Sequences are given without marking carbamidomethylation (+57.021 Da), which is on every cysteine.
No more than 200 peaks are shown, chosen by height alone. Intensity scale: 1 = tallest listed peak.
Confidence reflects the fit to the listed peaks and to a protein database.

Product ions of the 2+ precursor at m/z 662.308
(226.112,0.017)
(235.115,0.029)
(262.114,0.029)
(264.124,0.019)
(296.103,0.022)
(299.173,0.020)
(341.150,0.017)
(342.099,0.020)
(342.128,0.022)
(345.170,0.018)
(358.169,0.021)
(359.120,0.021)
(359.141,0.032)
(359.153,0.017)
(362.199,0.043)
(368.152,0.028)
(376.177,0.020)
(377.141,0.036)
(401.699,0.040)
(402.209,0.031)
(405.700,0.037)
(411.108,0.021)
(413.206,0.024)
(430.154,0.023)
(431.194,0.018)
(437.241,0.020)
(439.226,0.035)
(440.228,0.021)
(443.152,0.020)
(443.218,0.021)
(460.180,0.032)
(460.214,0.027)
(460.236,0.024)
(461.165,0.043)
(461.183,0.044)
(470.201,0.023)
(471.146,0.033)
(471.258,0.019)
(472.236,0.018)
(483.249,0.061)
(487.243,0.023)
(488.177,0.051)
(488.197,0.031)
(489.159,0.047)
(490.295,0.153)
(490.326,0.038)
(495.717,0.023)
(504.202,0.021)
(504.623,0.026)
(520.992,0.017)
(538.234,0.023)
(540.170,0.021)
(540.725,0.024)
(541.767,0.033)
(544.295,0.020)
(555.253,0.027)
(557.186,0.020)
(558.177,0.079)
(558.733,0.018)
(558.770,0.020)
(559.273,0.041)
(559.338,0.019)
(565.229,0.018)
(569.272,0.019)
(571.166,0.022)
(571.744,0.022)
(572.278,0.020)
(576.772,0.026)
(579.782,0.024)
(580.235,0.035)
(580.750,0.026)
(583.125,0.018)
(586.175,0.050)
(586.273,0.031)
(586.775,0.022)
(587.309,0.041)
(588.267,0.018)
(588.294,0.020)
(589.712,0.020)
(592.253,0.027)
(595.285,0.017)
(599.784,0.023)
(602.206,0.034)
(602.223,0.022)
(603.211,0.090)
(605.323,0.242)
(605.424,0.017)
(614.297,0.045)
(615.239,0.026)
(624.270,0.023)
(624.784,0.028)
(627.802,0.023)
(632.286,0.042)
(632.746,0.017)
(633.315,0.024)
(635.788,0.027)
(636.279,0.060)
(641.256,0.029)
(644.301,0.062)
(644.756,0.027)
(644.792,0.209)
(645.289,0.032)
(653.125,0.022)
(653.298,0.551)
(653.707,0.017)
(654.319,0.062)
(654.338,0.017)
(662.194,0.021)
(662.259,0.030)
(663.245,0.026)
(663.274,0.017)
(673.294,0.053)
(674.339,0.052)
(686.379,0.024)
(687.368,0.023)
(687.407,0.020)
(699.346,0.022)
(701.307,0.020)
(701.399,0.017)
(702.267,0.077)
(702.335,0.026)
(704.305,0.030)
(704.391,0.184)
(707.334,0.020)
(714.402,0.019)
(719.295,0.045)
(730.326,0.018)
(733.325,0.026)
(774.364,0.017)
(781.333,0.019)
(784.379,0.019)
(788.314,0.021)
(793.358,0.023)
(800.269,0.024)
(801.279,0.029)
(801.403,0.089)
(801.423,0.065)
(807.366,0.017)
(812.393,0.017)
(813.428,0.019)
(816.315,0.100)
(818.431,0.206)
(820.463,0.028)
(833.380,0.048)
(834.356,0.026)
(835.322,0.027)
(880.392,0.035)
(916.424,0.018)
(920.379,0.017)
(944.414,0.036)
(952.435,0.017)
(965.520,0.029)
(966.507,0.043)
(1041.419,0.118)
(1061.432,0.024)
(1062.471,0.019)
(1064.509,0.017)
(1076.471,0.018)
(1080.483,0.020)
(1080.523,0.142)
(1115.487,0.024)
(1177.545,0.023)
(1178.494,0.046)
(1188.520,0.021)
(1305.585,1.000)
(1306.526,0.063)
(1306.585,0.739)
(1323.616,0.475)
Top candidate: QDDFNVDKNTK (secure)
Modified residues: none | Molecular formula: C55H86N16O22 | Intensity explained: 32% | Neutral mass: 1322.601 Da | Stretches of unproven order: Q1-D2, N9-K11
Fragment annotation: precursor-H2O++ (653.298) | precursor (1323.616) | y(5) (605.323) | y(7) (818.431) | y(6) (704.391) | y(4) (490.295) | y(9) (1080.523) | b(7)-H2O (816.315) | y(7)-NH3 (801.403) | b(6)-NH3 (702.267) | y(8)++ (483.249) | b(4)-H2O (488.177) | b(4)-NH3 (489.159) | b(6) (719.295) | y(3) (362.199) | y(5)-H2O (587.309) | int. DFN (377.141) | b(8)-H2O (944.414) | b(10)-NH3++ (580.750) | y(6)-H2O (686.379) | y(6)-NH3 (687.368) | y(10)-H2O (1177.545) | b(5)-H2O (602.223) | int. DKN (358.169) | b(3) (359.120) | y(5)-NH3 (588.294) | y(3)-NH3 (345.170)

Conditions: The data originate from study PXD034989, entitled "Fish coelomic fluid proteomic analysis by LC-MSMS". Proteins were digested with trypsin. The instrument used was timsTOF Pro.